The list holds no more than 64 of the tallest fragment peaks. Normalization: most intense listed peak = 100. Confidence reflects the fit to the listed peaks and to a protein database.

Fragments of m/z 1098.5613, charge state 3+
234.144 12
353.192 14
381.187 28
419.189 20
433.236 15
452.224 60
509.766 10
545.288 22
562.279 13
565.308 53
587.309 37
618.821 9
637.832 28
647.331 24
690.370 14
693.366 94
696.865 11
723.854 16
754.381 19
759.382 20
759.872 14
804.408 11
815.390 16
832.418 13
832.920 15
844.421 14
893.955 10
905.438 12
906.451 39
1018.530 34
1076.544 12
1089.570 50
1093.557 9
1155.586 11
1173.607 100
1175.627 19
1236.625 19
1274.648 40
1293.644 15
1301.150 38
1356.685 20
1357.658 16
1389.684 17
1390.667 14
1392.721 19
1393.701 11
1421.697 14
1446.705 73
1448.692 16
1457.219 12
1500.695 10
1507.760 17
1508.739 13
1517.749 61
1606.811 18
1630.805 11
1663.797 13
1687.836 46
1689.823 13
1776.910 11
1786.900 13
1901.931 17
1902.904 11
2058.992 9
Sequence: TAAHAIQPDIAFGVDVGIAGDTPGISEKEAQSK
Probability: 99%
Other possibilities: -
Chemical formula: C143H229N39O50
Calculated monoisotopic mass: 3292.6575 Da
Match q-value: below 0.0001
Protein's organism: Bacillus atrophaeus
Residues the ladder does not order: T1-H4, P8-D9, G24-I25, S26-E27, A30-Q31, S32-K33
What each peak is: 234.144 is y2+; 353.192 is a4+; 381.187 is b4+; 419.189 is int FGVD; 433.236 is y4+; 452.224 is b5+; 509.766 is b10++; 545.288 is b11++; 562.279 is y5+; 565.308 is b6+; 587.309 is y11++; 618.821 is b12++; 637.832 is y12++; 647.331 is b13++; 690.370 is y6+; 693.366 is b7+; 696.865 is b14++; 723.854 is y14++; 754.381 is b15++; 759.382 is y15++; 832.418 is b17++; 832.920 is b17++ isotope; 844.421 is y17++; 893.955 is y18++; 905.438 is b9+; 906.451 is y8+; 1018.530 is b10+; 1076.544 is y10+; 1089.570 is b11+; 1155.586 is y11-H2O+; 1173.607 is y11+; 1236.625 is b12+; 1274.648 is y12+; 1293.644 is b13+; 1301.150 is y26++; 1356.685 is y27-NH3++; 1389.684 is y13+; 1392.721 is b14+; 1446.705 is y14+; 1457.219 is y29++; 1500.695 is y15-NH3+; 1507.760 is b15+; 1517.749 is y15+; 1606.811 is b16+; 1630.805 is y16+; 1687.836 is y17+; 1776.910 is b18+; 1786.900 is y18+; 1901.931 is y19+

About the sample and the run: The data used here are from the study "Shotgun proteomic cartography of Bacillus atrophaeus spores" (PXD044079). The sample under study is from Bacillus atrophaeus ATCC 9372. Recorded for this sample: strain: ATCC 9372; material: spores; extract: SDS-PAGE single band, trypsin digest. The proteins were cleaved with trypsin. MS used: Q Exactive HF.